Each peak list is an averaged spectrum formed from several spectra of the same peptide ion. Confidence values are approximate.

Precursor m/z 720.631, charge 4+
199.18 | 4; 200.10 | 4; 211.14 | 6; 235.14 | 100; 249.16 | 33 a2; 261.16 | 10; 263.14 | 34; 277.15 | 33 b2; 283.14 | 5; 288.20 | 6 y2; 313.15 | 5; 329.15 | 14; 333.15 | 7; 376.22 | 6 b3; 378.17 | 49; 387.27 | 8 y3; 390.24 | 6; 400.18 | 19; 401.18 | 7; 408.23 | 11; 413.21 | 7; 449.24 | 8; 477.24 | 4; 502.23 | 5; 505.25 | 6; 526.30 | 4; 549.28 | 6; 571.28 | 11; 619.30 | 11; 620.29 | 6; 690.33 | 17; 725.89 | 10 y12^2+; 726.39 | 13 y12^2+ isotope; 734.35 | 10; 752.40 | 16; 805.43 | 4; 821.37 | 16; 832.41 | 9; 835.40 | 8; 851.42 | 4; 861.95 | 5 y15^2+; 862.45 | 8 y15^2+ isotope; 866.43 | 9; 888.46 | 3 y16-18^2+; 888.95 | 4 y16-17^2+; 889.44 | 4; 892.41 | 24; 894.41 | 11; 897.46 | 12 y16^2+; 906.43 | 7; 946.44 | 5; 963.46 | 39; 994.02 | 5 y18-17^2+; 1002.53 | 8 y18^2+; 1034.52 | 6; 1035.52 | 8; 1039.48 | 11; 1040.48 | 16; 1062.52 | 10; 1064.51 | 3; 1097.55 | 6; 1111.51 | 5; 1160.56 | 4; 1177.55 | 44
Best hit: IYVVN(deam)QGTPLANGTPEQIRNNPDVIR
Estimated confidence: leaning
Alternatives: IYVVNQGTPLANGTPEQIRNN(deam)PDVIR - doubtful; IYVVNQGTPLANGTPEQIRN(deam)NPDVIR - doubtful
Source protein: High-affinity branched-chain amino acid transport ATP-binding protein LivG (livG, P0A9S7); Position in protein: 224-249; Species: Escherichia coli

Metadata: Origin (species): Escherichia coli. The spectra were recorded with HCD fragmentation.